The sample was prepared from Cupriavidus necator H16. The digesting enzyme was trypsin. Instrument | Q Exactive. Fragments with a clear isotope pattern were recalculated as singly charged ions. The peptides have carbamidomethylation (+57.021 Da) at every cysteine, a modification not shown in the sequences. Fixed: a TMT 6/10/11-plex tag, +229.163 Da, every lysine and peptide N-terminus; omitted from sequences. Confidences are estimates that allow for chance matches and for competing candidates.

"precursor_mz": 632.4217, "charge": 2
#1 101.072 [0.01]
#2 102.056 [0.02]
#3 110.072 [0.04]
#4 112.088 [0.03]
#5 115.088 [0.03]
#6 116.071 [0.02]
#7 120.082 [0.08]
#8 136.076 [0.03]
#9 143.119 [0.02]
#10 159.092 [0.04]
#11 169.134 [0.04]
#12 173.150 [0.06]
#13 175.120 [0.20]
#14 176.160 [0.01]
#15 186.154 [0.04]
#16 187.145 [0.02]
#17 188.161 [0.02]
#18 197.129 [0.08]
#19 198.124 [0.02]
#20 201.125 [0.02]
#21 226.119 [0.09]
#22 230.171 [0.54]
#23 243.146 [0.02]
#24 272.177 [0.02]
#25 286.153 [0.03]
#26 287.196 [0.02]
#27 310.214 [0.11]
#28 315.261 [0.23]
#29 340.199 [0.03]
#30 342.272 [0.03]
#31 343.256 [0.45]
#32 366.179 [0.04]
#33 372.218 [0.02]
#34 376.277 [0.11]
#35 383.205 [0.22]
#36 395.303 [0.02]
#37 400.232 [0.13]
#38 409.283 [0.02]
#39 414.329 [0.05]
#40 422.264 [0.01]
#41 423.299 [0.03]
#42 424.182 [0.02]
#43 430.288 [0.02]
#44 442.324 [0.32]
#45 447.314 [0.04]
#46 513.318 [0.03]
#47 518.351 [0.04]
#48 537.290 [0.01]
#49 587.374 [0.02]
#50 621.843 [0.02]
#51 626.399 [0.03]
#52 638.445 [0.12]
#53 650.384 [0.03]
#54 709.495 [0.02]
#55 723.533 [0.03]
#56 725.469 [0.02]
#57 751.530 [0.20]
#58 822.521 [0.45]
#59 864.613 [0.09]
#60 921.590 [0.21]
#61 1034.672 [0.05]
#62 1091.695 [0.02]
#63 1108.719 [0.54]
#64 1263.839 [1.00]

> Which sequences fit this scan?
IVPVLIPQR, firm, 99%

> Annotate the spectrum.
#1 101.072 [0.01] Q immonium
#2 102.056 [0.02] none
#3 110.072 [0.04] none
#4 112.088 [0.03] R-NH3 immonium
#5 115.088 [0.03] none
#6 116.071 [0.02] none
#7 120.082 [0.08] none
#8 136.076 [0.03] none
#9 143.119 [0.02] none
#10 159.092 [0.04] none
#11 169.134 [0.04] int VP-CO
#12 173.150 [0.06] none
#13 175.120 [0.20] y1
#14 176.160 [0.01] none
#15 186.154 [0.04] none
#16 187.145 [0.02] none
#17 188.161 [0.02] none
#18 197.129 [0.08] int VP
#19 198.124 [0.02] int PQ-CO
#20 201.125 [0.02] none
#21 226.119 [0.09] int PQ
#22 230.171 [0.54] whole tag
#23 243.146 [0.02] none
#24 272.177 [0.02] none
#25 286.153 [0.03] y2-NH3
#26 287.196 [0.02] none
#27 310.214 [0.11] int PVL
#28 315.261 [0.23] a1
#29 340.199 [0.03] none
#30 342.272 [0.03] none
#31 343.256 [0.45] b1
#32 366.179 [0.04] none
#33 372.218 [0.02] none
#34 376.277 [0.11] none
#35 383.205 [0.22] y3-NH3
#36 395.303 [0.02] none
#37 400.232 [0.13] y3
#38 409.283 [0.02] int VPVL
#39 414.329 [0.05] a2
#40 422.264 [0.01] none
#41 423.299 [0.03] int PVLI
#42 424.182 [0.02] none
#43 430.288 [0.02] none
#44 442.324 [0.32] b2
#45 447.314 [0.04] none
#46 513.318 [0.03] y4
#47 518.351 [0.04] none
#48 537.290 [0.01] none
#49 587.374 [0.02] none
#50 621.843 [0.02] none
#51 626.399 [0.03] y5
#52 638.445 [0.12] b4
#53 650.384 [0.03] none
#54 709.495 [0.02] none
#55 723.533 [0.03] a5
#56 725.469 [0.02] y6
#57 751.530 [0.20] b5
#58 822.521 [0.45] y7
#59 864.613 [0.09] b6
#60 921.590 [0.21] y8
#61 1034.672 [0.05] none
#62 1091.695 [0.02] none
#63 1108.719 [0.54] none
#64 1263.839 [1.00] parent

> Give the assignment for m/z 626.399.
The peak at m/z 626.399 is y5: the last 5 residues (LIPQR), charge 1+.

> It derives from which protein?
Acetyl-CoA acetyltransferase (phaA, P14611), residues 199 to 207.